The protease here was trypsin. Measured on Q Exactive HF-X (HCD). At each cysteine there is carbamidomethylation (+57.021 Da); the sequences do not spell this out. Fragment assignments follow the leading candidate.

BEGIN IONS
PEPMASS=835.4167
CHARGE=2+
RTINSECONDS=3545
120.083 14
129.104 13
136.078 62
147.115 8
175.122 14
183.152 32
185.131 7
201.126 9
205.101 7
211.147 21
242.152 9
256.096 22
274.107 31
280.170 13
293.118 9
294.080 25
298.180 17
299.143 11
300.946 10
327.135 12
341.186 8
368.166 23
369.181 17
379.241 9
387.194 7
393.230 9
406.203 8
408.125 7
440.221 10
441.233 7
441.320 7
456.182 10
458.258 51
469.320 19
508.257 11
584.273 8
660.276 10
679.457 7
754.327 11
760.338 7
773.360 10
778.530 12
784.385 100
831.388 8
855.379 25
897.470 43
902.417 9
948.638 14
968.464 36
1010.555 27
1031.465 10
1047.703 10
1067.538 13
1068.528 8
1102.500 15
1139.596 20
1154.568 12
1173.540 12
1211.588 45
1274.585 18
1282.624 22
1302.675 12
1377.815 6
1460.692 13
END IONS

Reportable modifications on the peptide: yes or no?
The answer is no.

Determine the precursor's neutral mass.
From (m/z − 1.00728) × 2 we get 1668.819 Da.

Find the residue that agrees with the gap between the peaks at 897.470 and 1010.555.
gap=113.085; residue=leucine or isoleucine (L/I); residue mass=113.084

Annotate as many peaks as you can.
120.083  F immonium
136.078  Y immonium
175.122  y1
205.101  b2
327.135  internal PND
368.166  b3
406.203  internal YEI
440.221  internal LPND
441.233  y3-NH3
456.182  internal YYE
458.258  y3
660.276  b5
773.360  b6
784.385  y6
897.470  y7
1010.555  y8
1139.596  y9
1302.675  y10

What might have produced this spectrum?
GFYYEILPNDPWR
Probability: 0.99
Close rivals: none
Apparently also in the isolation window: DGTLAGSVLTMDDAFR/2 at m/z 834.90, with b3 274.107, b4 387.194, y3 393.230, y4 508.257, y6 754.327, y7 855.379, y8 968.464, y9 1067.538, y10 1154.568, y11 1211.588, y12 1282.624